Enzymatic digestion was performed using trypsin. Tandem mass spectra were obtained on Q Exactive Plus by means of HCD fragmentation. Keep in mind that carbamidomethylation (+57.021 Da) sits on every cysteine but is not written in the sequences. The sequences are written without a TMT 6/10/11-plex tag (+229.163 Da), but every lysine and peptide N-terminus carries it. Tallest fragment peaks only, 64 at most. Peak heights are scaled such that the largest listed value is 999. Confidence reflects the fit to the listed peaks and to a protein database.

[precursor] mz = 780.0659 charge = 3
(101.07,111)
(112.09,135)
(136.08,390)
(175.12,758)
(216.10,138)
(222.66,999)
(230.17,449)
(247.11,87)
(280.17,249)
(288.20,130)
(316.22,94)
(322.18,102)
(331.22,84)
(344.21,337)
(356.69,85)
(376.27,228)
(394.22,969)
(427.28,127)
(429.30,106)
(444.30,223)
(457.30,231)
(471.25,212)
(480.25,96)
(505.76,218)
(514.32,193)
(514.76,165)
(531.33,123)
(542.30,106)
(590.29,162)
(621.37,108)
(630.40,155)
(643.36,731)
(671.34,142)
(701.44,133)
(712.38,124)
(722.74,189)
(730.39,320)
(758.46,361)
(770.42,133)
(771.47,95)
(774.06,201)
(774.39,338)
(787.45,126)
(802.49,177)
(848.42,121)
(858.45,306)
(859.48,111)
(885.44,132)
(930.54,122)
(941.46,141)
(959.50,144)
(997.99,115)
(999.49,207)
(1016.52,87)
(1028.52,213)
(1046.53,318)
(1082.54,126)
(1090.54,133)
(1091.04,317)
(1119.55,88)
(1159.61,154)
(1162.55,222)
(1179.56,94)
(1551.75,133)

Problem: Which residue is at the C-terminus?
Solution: It is arginine (R).

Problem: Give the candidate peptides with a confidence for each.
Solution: {"NLGESQTSLYNDVEDLRR": "high"}

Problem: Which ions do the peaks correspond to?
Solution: 101.07 Imm-Q | 112.09 Imm-R-NH3 | 136.08 Imm-Y | 175.12 y1 | 216.10 int(SQ) | 222.66 y3++ | 230.17 tag ion | 280.17 y4++ | 316.22 a1 | 331.22 y2 | 344.21 b1 | 394.22 y6++ | 427.28 y3-NH3 | 429.30 a2 | 444.30 y3 | 457.30 b2 | 514.32 b3 | 542.30 y4-NH3 | 590.29 y9++ | 643.36 b4 | 671.34 y5-NH3 | 712.38 b5-H2O | 730.39 b5 | 770.42 y6-NH3 | 774.06 prec-H2O+++ | 774.39 prec-NH3+++ | 787.45 y6 | 848.42 y14++ | 858.45 b6 | 885.44 y7-NH3 | 941.46 y16++ | 959.50 b7 | 997.99 y17++ | 999.49 y8-NH3 | 1016.52 y8 | 1028.52 b8-H2O | 1046.53 b8 | 1082.54 b17++ | 1159.61 b9 | 1162.55 y9-NH3 | 1179.56 y9 | 1551.75 b12

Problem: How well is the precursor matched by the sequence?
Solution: Against the calculated m/z of 780.0661, the error is -0.2 ppm.

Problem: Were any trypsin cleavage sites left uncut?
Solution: Count: 1. Location: after R17.

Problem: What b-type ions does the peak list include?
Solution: b1, b2, b3, b4, b5, b6, b7, b8, b9, b12 and b17.